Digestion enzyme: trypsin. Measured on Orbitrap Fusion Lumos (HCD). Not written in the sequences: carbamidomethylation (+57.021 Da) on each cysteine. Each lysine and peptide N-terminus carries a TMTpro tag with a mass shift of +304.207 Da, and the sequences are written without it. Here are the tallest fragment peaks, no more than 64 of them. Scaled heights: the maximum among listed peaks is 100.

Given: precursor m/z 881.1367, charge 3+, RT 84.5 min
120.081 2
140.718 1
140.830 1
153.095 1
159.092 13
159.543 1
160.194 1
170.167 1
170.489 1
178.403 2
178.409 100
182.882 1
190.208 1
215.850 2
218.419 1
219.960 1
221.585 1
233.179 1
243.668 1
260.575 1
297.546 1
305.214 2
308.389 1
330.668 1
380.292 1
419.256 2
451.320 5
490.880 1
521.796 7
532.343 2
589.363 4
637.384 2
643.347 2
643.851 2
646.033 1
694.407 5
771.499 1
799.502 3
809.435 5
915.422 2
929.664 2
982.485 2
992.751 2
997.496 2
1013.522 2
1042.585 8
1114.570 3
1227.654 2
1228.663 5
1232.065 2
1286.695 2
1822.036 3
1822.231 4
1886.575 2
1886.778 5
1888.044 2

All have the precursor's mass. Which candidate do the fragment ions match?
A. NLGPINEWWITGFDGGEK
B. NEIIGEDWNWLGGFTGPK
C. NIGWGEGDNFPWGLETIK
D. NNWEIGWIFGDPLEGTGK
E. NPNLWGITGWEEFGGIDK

A
A count of matched b and y ions gives 13 for A, 2 for B, 4 for C, 2 for D and 2 for E.

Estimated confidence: high
Fragment assignments:
- y1, 451.320
- y3, 637.384
- y4, 694.407
- y5, 809.435
- y7, 1013.522
- y8, 1114.570
- y9, 1227.654
- b1, 419.256
- b2, 532.343
- b3, 589.363
- b5, 799.502
- b7, 1042.585
- b8, 1228.663
- a5, 771.499
- imm F, 120.081
- imm W, 159.092
- whole tag, 305.214